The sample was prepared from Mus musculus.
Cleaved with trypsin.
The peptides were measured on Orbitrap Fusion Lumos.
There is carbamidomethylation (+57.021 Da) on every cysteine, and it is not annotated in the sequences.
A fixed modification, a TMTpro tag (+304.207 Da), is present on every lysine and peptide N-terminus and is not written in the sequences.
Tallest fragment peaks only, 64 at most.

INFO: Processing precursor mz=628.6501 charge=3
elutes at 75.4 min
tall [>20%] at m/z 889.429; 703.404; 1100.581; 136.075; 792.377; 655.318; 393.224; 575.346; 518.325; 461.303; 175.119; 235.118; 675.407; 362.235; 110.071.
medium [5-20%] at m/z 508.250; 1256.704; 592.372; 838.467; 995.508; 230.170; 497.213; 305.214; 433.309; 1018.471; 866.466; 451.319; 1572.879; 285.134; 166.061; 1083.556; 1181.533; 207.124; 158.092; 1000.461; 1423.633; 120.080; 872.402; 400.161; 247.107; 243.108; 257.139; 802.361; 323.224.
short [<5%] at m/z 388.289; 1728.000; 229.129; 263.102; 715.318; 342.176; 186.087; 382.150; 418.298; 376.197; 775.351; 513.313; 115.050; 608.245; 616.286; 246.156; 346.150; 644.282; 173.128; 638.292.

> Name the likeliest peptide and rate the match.
GVGGQYEPHFDFAR, 0.99

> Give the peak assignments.
- immonium H, 110.071
- GG internal, 115.050
- immonium F, 120.080
- immonium Y, 136.075
- y1-NH3, 158.092
- y1, 175.119
- GQ internal, 186.087
- PH-CO internal, 207.124
- y2-NH3, 229.129
- PH internal, 235.118
- GGQ internal, 243.108
- y2, 246.156
- HF-CO internal, 257.139
- FD internal, 263.102
- HF internal, 285.134
- whole tag, 305.214
- VGGQ internal, 342.176
- b1, 362.235
- y3-NH3, 376.197
- y3, 393.224
- HFD internal, 400.161
- a2, 433.309
- b2, 461.303
- PHFD internal, 497.213
- y4, 508.250
- b3, 518.325
- b4, 575.346
- y5-NH3, 638.292
- PHFDF internal, 644.282
- y5, 655.318
- a5, 675.407
- b5, 703.404
- PHFDFA internal, 715.318
- y6-NH3, 775.351
- y6, 792.377
- a6, 838.467
- b6, 866.466
- y7-NH3, 872.402
- y7, 889.429
- b7, 995.508
- y8-H2O, 1000.461
- y8, 1018.471
- y9, 1181.533
- y12, 1423.633

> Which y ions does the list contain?
y1, y2, y3, y4, y5, y6, y7, y8, y9 and y12.